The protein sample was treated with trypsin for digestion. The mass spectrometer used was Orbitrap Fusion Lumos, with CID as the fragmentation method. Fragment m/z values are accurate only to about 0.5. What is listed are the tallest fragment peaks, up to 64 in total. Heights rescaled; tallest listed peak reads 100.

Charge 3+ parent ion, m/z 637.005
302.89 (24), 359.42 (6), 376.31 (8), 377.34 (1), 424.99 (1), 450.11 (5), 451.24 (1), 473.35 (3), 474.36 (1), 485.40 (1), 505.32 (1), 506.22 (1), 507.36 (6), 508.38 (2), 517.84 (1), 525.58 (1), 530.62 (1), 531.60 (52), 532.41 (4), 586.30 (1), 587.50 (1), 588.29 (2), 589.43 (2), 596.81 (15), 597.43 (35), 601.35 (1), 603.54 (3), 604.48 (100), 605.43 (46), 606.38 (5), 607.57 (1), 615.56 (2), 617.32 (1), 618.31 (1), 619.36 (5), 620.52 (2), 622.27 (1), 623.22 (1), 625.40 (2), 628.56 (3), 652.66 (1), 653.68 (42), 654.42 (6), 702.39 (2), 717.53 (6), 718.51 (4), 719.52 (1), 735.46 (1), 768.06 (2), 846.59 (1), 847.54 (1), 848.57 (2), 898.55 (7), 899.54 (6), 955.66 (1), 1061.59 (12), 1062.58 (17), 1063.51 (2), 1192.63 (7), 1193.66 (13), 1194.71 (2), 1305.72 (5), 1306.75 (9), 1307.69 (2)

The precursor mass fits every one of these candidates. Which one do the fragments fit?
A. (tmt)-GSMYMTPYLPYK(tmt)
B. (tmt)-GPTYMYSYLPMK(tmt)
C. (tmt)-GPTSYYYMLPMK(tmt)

Answer: C
b and y ion matches: 4 for A, 9 for B and 16 for C.

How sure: 99%
Explained peaks: 302.89: y3 2+, 376.31: y1, 377.34: y1 isotope, 507.36: y2, 508.38: y2 isotope, 531.60: b7 2+, 596.81: b8 2+, 604.48: y3, 605.43: y3 isotope, 653.68: b9 2+, 717.53: y4, 898.55: b6, 1061.59: b7, 1192.63: b8, 1305.72: b9